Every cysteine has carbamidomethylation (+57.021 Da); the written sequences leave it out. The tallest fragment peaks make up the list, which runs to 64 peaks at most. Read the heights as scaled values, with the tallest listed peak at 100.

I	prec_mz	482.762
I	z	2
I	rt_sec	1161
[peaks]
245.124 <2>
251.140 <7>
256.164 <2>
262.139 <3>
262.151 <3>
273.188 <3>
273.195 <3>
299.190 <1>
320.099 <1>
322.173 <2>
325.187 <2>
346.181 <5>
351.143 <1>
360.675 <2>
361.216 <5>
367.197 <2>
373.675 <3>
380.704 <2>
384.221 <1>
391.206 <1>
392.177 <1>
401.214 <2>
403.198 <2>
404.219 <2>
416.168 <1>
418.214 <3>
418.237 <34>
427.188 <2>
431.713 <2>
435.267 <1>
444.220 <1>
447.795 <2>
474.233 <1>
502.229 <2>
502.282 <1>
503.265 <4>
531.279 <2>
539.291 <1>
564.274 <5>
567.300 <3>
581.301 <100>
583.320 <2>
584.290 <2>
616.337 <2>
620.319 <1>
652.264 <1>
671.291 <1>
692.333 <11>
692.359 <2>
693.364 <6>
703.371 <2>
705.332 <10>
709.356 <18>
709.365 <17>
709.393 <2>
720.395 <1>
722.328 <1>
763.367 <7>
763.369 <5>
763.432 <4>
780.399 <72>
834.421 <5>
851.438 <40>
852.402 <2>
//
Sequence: LAAQYGVSR
P(correct): 0.99
Chemical formula: C42H69N13O13; Backbone bonds with an ion: 7 of 8; Protein: RNA polymerase sigma factor RpoH (rpoH, B8H3C3); Protein's organism: Caulobacter vibrioides; Precursor neutral mass: 963.509 Da; Cleavage: one end was not made by the enzyme; Stretches of unproven order: S8-R9
Annotation: y2-NH3 245.124; b3 256.164; y2 262.151; y6-H2O^2+ 346.181; y3 361.216; b4-NH3 367.197; b4 384.221; y4-NH3 401.214; y4 418.237; y5-NH3 564.274; y5 581.301; y6-NH3 692.333; b7 703.371; y6 709.365; y7-NH3 763.369; y7 780.399; y8-NH3 834.421; y8 851.438

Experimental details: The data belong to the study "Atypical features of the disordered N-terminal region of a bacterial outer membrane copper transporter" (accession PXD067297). The sample was obtained from Caulobacter vibrioides NA1000. The protease here was trypsin. For these measurements the instrument was timsTOF Pro.